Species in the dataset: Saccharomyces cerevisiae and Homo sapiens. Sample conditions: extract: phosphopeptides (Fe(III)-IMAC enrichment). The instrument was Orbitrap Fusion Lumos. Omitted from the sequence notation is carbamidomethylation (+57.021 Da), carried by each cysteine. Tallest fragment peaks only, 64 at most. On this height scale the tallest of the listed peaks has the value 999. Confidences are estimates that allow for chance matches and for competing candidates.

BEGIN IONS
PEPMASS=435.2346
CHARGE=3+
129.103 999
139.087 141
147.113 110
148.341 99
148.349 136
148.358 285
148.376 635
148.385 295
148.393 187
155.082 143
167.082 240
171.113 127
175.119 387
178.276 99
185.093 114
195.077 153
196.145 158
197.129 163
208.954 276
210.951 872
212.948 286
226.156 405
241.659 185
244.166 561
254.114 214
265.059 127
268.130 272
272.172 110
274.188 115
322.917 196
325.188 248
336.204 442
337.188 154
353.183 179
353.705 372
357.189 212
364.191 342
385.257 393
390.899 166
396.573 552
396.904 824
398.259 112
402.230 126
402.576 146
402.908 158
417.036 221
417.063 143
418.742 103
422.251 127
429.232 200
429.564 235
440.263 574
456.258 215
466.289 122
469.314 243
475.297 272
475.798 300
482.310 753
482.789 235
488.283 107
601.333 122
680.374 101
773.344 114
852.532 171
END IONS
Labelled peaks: 175.119 y1, 241.659 y4^2+, 385.257 y3, 402.576 precursor-H3PO4^3+, 402.908 precursor-H3PO4^3+ isotope, 418.742 y7-H3PO4^2+, 429.232 precursor-H2O^3+, 429.564 precursor-NH3^3+, 482.310 y4, 482.789 y8-H3PO4^2+, 680.374 y6-H3PO4
Candidate peptides:
  QIKRES(ph)PPIR | 0.99
Molecular formula: C53H95N18O18P; Monoisotopic mass: 1302.6809 Da; Precursor neutral mass: 1302.682 Da